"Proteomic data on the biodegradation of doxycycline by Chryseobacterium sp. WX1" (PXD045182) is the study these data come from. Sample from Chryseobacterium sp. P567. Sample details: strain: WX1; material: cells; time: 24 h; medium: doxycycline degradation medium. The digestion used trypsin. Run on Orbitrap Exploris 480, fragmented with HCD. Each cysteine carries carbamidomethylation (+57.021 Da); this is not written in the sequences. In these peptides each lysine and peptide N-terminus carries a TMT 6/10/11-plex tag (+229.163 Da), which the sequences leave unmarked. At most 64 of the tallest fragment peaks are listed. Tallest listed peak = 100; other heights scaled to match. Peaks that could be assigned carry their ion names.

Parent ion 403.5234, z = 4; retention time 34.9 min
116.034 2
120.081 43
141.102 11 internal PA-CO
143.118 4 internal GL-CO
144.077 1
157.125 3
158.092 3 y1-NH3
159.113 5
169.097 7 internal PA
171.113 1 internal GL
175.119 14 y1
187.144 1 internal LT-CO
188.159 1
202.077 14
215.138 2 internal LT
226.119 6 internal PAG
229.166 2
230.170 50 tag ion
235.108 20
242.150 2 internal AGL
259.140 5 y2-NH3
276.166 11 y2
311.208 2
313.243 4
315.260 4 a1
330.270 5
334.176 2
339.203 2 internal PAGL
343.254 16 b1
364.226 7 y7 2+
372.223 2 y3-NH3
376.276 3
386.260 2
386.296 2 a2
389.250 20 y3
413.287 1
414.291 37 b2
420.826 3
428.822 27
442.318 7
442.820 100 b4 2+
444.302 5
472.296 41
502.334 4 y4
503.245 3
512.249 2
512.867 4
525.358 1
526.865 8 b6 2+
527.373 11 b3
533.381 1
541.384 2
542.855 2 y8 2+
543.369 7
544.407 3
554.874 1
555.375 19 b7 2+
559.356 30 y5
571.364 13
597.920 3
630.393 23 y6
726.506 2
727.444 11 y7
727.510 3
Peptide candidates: {"LALKPAGLLTR": "secure"}
Modified residues: only the fixed ones
Elemental formula: C69[13C]8H137N17[15N]2O17
Monoisotopic mass: 1610.0649 Da
Matched intensity: 63%
Bond coverage: 10 of 10
Neutral mass: 1610.064 Da